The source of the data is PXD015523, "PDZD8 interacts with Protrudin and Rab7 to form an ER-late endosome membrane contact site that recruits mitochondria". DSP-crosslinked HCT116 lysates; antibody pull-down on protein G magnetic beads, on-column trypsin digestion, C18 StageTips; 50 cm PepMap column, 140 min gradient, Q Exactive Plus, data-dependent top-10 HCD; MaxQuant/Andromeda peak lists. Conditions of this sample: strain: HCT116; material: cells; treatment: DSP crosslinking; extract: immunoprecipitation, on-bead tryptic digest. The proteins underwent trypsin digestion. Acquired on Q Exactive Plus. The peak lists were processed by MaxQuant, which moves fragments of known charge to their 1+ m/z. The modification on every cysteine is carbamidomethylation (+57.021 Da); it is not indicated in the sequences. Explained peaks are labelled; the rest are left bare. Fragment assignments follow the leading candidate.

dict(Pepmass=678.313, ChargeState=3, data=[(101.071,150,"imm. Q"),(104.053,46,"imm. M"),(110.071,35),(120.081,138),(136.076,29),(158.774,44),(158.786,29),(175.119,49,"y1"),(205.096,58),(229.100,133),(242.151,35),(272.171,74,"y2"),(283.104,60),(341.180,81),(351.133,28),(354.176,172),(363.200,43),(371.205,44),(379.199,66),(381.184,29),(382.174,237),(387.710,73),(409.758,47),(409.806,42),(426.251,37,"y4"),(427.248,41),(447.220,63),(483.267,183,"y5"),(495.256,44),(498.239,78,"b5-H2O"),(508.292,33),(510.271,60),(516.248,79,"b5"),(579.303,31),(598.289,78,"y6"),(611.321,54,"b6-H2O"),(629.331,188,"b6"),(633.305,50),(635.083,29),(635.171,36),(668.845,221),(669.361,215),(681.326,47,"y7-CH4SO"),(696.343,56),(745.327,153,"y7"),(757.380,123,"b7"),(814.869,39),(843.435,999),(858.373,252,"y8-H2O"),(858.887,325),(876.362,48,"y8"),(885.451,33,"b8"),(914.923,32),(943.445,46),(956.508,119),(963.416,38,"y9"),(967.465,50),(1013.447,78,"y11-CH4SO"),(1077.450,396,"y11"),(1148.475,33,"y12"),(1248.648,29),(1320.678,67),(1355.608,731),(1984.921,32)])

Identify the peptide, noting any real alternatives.
1. TPMSVLQQAGGSMM[Oxidation]DGPGPR (confident, 98%)

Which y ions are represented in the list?
y1, y2, y4, y5, y6, y7, y8, y9, y11 and y12.

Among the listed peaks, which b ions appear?
b5, b6, b7 and b8.

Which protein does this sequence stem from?
Serine/arginine repetitive matrix protein 2 (SRRM2, Q9UQ35), residues 2144 to 2163.